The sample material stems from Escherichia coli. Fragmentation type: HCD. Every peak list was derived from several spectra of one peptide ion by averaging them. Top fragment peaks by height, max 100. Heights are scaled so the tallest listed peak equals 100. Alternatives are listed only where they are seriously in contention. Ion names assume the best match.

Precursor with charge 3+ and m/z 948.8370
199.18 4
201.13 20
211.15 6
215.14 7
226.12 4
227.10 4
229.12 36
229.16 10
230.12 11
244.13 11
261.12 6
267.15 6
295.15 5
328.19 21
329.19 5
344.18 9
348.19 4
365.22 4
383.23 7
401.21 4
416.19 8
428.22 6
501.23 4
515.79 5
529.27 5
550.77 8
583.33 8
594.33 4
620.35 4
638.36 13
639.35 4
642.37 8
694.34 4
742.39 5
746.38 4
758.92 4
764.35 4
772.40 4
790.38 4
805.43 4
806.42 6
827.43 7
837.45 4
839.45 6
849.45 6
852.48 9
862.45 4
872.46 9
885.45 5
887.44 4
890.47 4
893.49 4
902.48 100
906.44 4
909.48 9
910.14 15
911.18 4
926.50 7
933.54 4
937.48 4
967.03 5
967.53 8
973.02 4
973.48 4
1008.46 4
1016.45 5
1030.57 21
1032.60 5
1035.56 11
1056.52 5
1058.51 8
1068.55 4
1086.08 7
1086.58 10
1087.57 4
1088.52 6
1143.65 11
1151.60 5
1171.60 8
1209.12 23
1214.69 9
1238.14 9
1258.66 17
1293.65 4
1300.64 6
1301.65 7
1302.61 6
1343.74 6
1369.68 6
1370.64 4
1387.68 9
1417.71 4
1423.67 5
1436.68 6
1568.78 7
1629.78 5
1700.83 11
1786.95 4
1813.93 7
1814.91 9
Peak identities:
* 806.42 = y_7
* 837.45 = y_15++
* 1786.95 = y_16
* 967.53 = y_17++
* 1086.58 = y_19++
* 229.12 = b_2
* 328.19 = b_3
* 1058.51 = b_9
* 1171.60 = b_10
* 1300.64 = b_11
* 1387.68 = b_12
* 694.34 = b_12++
* 1629.78 = b_14
* 1700.83 = b_15
* 1813.93 = b_16
* 1214.69 = b_21++
* 1143.65 = y_20-NH3++
* 1369.68 = b_12-H2O
* 201.13 = a_2
* 401.21 = internal-SLEA
* 329.19 = b_3 13C
* 1301.65 = b_11 13C
* 1814.91 = b_16 13C
Peptide: DLVVDMTHFIESLEAIKPYIIGNAR - 0.99
Calculated mass: 2843.4892 Da
Bonds covered: 13 of 24